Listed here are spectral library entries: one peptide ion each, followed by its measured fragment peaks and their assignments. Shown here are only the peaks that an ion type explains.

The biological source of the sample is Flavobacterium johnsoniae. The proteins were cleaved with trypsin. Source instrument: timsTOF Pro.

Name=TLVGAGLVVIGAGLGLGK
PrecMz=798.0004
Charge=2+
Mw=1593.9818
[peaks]
374.243|26 y4
487.322|16 y5
544.345|29 y6
612.373|65 b7
615.385|51 y7
672.407|100 y8
690.932|40 y16++
711.435|4 b8
785.496|32 y9
810.523|37 b9
884.540|50 y10
1096.693|53 y12
Chance of being right: 99%

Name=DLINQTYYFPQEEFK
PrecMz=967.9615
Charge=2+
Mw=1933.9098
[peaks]
229.118|17 b2
456.243|62 b4
507.215|19 int(NQTY)
584.309|23 b5
631.270|19 int(PQEEF)
685.338|45 b6
777.372|100 y6
797.356|19 y12++
830.402|34 b7-H2O
848.402|18 b7
924.444|86 y7
994.449|17 b8-NH3
1087.501|48 y8
1351.615|29 y10
1479.687|19 y11
1689.775|25 y13-NH3
Chance of being right: 99%